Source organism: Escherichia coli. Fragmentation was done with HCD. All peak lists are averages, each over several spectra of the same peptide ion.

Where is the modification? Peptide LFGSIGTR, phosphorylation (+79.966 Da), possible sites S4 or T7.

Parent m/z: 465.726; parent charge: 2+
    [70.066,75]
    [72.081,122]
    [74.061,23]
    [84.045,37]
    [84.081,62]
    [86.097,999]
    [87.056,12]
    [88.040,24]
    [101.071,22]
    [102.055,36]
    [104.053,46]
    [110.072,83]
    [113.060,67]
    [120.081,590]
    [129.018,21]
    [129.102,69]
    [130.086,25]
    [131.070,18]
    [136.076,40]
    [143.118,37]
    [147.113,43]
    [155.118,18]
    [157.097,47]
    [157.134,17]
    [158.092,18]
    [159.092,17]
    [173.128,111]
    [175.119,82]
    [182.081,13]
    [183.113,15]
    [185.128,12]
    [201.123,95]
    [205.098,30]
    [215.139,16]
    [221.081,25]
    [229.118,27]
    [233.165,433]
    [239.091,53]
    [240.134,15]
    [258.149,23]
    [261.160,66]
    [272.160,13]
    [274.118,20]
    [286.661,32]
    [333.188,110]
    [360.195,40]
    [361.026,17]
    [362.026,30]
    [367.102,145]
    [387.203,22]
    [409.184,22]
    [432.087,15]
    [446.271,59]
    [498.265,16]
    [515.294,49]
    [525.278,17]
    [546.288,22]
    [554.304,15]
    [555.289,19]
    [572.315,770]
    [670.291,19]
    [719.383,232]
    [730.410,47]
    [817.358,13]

y3 at 333.188 and y4 at 446.271 can be explained by S4 but not by T7. With the modification at S4, the peptide reads LFGS[+79.9663]IGTR.

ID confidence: high, 99%
Explained peaks:
  74.061 T immonium
  86.097 L/I immonium
  120.081 F immonium
  158.092 y1-NH3
  175.119 y1
  205.098 internal-FG
  233.165 a2
  261.160 b2
  272.160 internal-IGT
  286.661 y6-H3PO4²⁺
  333.188 y3
  360.195 y7-H3PO4²⁺
  387.203 b4-H3PO4
  409.184 y7²⁺
  446.271 y4
  515.294 y5-H3PO4
  572.315 y6-H3PO4
  670.291 y6
  719.383 y7-H3PO4
  817.358 y7